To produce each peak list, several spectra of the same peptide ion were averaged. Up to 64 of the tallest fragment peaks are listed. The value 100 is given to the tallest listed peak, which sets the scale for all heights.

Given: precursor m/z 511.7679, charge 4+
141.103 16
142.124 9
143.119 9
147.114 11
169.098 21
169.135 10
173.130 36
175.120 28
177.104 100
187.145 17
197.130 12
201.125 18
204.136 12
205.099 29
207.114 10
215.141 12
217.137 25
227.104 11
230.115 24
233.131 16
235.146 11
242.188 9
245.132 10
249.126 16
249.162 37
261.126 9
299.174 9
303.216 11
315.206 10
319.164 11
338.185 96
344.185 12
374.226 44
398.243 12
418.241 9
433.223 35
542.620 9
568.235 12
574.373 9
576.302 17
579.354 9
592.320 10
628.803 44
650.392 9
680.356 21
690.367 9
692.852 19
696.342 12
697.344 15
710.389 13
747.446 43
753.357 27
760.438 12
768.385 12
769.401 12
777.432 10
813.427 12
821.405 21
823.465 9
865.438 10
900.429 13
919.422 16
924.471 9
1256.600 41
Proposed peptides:
* GFLTGAIKPGTTFGKDDYR | secure, 99%
Mods: none
Elemental formula: C93H142N24O28
Order taken from the database: G1-F2, G5-I7, P9-T12
Matched peaks: {"y1": 175.120, "a2": 177.104, "b2": 205.099, "int TGA": 230.115, "y2": 338.185, "y15+++": 542.620, "y4": 568.235, "y16+++": 576.302, "y11++": 628.803, "y12++": 692.852, "y5": 696.342, "y6": 753.357, "y15++": 813.427, "y7": 900.429, "y11": 1256.600}

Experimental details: organism=Escherichia coli. Fragmentation mode: HCD.